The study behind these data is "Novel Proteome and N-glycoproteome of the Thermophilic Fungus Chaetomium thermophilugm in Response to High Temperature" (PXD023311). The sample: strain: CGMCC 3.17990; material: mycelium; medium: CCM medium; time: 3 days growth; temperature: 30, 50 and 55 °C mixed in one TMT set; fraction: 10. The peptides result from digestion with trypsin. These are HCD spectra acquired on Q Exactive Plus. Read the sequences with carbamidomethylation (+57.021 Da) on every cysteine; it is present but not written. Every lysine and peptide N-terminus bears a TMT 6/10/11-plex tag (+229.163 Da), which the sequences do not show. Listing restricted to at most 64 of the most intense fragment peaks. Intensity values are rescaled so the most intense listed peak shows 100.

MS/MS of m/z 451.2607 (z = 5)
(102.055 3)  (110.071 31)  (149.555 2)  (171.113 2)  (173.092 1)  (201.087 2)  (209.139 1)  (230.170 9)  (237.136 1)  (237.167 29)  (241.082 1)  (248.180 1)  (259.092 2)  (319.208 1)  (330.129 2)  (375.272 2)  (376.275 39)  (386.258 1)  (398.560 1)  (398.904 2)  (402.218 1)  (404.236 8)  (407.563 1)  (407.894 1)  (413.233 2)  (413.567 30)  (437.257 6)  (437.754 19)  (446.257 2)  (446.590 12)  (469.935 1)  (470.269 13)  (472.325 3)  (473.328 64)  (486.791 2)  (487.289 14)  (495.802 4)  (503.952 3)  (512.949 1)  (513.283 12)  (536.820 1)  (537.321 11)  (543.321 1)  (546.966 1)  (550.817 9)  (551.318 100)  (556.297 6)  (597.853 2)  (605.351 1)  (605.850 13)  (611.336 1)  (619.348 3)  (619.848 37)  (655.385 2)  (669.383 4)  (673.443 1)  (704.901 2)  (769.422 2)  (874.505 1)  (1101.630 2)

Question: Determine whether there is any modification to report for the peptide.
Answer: None.

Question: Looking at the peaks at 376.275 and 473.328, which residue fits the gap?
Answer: Peak-to-peak difference 97.053; matches proline (P), residue mass 97.053.

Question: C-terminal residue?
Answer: Lysine, K.

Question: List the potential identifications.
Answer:
1. GDKDVQHVAEELPK, confident, 99%

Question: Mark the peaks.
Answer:
102.055,immonium E
110.071,immonium H
171.113,internal-VA
173.092,internal-AE-CO
201.087,internal-AE
209.139,internal-HV-CO
230.170,tag ion
237.136,internal-HV
237.167,y(2)(2+)
241.082,internal-EE-H2O
259.092,internal-EE
330.129,internal-AEE
376.275,y(1)
402.218,b(2)
413.567,b(7)(3+)
437.754,b(4)(2+)
446.590,b(8)(3+)
470.269,b(9)(3+)
473.328,y(2)
487.289,b(5)(2+)
513.283,b(10)(3+)
551.318,b(6)(2+)
556.297,b(11)(3+)
611.336,b(7)-NH3(2+)
619.848,b(7)(2+)
669.383,b(8)(2+)
704.901,b(9)(2+)
769.422,b(10)(2+)
874.505,b(4)
1101.630,b(6)

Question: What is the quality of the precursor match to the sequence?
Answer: The m/z should be 451.2629 in theory, so the error is -4.9 ppm.